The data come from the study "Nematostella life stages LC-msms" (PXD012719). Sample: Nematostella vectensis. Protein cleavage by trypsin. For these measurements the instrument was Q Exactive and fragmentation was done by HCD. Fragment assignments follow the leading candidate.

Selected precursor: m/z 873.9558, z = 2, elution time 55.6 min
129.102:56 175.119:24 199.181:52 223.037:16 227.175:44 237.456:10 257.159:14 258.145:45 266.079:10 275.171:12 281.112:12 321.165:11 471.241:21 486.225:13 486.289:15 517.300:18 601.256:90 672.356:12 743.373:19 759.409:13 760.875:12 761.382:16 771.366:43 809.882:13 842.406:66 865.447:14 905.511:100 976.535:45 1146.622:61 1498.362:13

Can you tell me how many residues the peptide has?
14 residues.

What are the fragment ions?
275.171 (y2 +QK) | 517.300 (y4 +LE) | 905.511 (y7 +PYK) | 976.535 (y8 +A) | 760.875 (y12²⁺) | 227.175 (b2 +II) | 471.241 (b4 +ED) | 771.366 (b6 +YH) | 842.406 (b7 +A) | 672.356 (b11²⁺) | 129.102 (y1-H2O) | 257.159 (y2-H2O) | 258.145 (y2-NH3) | 199.181 (a2) | 743.373 (a6) | 865.447 (parent-NH3²⁺) | 759.409 (internal PYKLEQ) | 761.382 (y12²⁺ 13C)

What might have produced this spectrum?
IIEDYHAPYKLEQK (almost certain)

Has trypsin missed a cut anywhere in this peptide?
1 altogether: after K10.

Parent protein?
Three-domain arginine kinase (I0FXI8), residues 457 to 470; the same sequence is also encoded elsewhere (other genes: 1).